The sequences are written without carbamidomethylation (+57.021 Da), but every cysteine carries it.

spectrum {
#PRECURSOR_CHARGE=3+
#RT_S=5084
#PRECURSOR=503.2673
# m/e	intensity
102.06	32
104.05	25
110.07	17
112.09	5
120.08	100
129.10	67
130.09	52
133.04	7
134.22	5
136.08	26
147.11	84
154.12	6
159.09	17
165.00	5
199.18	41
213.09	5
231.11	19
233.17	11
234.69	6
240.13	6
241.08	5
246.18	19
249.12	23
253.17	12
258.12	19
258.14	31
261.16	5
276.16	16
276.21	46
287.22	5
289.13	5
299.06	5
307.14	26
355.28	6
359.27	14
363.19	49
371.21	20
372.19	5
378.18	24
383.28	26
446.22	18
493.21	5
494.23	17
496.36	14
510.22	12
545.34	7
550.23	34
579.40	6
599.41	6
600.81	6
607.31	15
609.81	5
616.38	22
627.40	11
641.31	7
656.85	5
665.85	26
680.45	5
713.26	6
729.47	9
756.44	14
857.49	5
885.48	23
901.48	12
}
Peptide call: LIRLMEEIM[Oxidation]SEK
Probability correct: 0.80
Other possibilities: LIRLM[Oxidation]EEIMSEK, probability 0.20
The site of the modification is ambiguous.
Fragment annotation for the first candidate:
ion	m/z
imm E	102.06
imm M	104.05
imm R-NH3	112.09
y1-H2O	129.10
y1-NH3	130.09
y1	147.11
a2	199.18
y2-H2O	258.14
y2	276.16
a3	355.28
y3	363.19
b3	383.28
y4-CH4SO	446.22
b4	496.36
y4	510.22
a5	599.41
b5	627.40
y10 2+	641.31
b6	756.44
a7	857.49
b7	885.48
Probably co-isolated: EFIAWLVK (2+, m/z 503.29): y2 246.18, y3 359.27, y4 545.34, y5 616.38, y6 729.47

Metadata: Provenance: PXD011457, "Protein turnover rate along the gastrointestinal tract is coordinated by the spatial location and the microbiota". Sample source (organism): Mus musculus. The sample: fraction: SAX fraction pH 3. Digest: trypsin. Fragmented using HCD.